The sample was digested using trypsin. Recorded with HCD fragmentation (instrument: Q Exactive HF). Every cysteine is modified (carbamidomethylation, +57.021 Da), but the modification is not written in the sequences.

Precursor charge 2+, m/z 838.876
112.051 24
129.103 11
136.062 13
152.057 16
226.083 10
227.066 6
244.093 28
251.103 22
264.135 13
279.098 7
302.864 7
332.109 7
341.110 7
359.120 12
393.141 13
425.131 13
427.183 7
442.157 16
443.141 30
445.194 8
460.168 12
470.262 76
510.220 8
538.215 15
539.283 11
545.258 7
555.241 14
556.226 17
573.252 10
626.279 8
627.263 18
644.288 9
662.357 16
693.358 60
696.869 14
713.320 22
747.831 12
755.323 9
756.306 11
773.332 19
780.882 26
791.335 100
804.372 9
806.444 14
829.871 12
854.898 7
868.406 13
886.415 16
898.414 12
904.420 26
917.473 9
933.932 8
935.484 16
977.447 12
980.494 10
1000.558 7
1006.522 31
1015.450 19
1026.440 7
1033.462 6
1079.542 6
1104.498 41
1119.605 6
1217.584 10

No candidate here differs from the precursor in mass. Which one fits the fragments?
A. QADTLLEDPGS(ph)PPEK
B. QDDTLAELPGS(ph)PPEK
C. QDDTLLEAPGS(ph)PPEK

B: QDDTLAELPGS(ph)PPEK.

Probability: 0.99
Assignments:
129.103 y1-18
226.083 b2-18
227.066 b2-17
244.093 b2
332.109 internal-DDT
341.110 b3-18
359.120 b3
442.157 b4-18
443.141 b4-17
445.194 internal-DDTL
460.168 b4
470.262 y4
539.283 y5-98
545.258 a5
555.241 b5-18
556.226 b5-17
573.252 b5
626.279 b6-18
627.263 b6-17
644.288 b6
693.358 y7-98
755.323 b7-18
756.306 b7-17
773.332 b7
791.335 y7
806.444 y8-98
829.871 parent-18^2
868.406 b8-18
886.415 b8
904.420 y8
935.484 y9-98
1006.522 y10-98
1015.450 y9-18
1033.462 y9
1104.498 y10
1119.605 y11-98
1217.584 y11